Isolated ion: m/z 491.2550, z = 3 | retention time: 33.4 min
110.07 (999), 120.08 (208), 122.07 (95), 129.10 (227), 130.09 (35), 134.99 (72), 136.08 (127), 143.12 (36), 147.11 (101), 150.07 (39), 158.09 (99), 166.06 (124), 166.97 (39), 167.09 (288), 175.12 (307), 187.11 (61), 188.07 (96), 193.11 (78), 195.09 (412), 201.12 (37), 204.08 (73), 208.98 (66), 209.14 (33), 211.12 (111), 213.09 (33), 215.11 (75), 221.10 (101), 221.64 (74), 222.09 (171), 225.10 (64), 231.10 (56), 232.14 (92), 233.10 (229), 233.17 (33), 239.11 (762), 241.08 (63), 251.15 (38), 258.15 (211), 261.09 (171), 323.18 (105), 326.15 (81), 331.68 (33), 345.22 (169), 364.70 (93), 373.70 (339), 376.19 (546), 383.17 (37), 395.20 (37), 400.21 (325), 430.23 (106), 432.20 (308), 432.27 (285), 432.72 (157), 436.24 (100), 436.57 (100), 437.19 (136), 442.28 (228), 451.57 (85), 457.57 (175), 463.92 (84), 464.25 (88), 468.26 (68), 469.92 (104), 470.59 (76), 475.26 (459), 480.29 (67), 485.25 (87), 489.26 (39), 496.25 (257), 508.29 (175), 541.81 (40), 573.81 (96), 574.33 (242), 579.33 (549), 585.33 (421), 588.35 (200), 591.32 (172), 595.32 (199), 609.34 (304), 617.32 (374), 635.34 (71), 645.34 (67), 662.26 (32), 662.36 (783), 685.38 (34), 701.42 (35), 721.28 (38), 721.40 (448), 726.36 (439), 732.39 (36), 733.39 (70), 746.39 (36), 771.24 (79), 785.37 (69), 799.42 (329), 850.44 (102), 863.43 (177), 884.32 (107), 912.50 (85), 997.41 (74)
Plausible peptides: {"THSGLIHM[Oxidation]FSIGR": "99%"}
PTMs: oxidation on M8
Formula: C64H102N20O18S
Monoisotopic mass: 1470.7402 Da
Mass error: +2.0 ppm
Bonds covered: 11 of 12
Protein's organism: Homo sapiens
Precursor neutral mass: 1470.743 Da
Stretches of unproven order: F9-S10
Matched peaks: 110.07 [imm H], 120.08 [imm F], 158.09 [y1-NH3], 175.12 [y1], 211.12 [a2], 215.11 [y2-NH3], 221.10 [b2-H2O], 232.14 [y2], 239.11 [b2], 258.15 [int. SGL], 326.15 [b3], 345.22 [y3], 364.70 [b7-H2O++], 373.70 [b7++], 383.17 [b4], 395.20 [int. HSGL], 457.57 [y12+++], 468.26 [a5], 469.92 [p-CH4SO+++], 485.25 [p-H2O+++], 496.25 [b5], 541.81 [y10-CH4SO++], 573.81 [y10++], 579.33 [y5], 585.33 [y11-CH4SO++], 591.32 [b6-H2O], 609.34 [b6], 617.32 [y11++], 662.36 [y6-CH4SO], 726.36 [y6], 746.39 [b7], 799.42 [y7-CH4SO], 863.43 [y7], 912.50 [y8-CH4SO]

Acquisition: Sample species: Homo sapiens. The peptides come from proteins digested with trypsin. Precursor fragmentation: HCD.